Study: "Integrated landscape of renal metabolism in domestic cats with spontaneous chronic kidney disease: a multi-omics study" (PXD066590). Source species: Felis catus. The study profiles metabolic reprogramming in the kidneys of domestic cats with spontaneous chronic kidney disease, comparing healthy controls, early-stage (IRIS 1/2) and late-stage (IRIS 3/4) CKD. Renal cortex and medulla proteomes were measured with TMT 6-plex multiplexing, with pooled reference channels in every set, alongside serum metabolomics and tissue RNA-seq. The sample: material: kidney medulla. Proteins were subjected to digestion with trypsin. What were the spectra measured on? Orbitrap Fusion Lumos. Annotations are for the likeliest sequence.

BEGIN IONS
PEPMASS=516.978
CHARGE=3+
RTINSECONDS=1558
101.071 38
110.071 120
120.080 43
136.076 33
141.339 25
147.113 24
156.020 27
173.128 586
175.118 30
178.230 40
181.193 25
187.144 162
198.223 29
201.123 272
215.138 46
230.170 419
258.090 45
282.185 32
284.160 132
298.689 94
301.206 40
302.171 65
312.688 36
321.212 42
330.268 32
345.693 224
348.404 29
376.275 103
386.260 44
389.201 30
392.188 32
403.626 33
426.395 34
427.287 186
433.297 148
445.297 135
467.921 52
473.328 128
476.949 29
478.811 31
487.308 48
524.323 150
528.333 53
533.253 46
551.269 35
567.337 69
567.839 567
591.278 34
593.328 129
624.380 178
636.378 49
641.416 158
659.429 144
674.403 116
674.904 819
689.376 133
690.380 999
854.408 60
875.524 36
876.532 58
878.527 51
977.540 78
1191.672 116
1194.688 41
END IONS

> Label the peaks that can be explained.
[(376.28, "y_1 +K[TMT6plex]"), (433.30, "y_2 +G"), (593.33, "y_3 +C[Carbamidomethyl]"), (690.38, "y_4 +P"), (345.69, "y_4²⁺"), (524.32, "y_5²⁺ +K[TMT6plex]"), (567.84, "y_6²⁺ +S"), (624.38, "y_7²⁺ +I"), (674.90, "y_8²⁺ +T"), (201.12, "b_2 +TV"), (302.17, "b_3 +T"), (284.16, "b_3-H2O"), (173.13, "a_2"), (187.14, "int. TI-CO"), (215.14, "int. TI"), (258.09, "int. PC[Carbamidomethyl]"), (427.29, "int. SK[TMT6plex]-H2O"), (445.30, "int. SK[TMT6plex]"), (659.43, "int. TISK[TMT6plex]"), (230.17, "tag ion")]

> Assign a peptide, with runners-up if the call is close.
#1 TVTISK[TMT6plex]PC[Carbamidomethyl]GK[TMT6plex], probability 99%

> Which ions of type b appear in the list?
b2 and b3.

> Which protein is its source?
Pleiotrophin (PTN, A0ABI7WYK5), residues 134 to 143.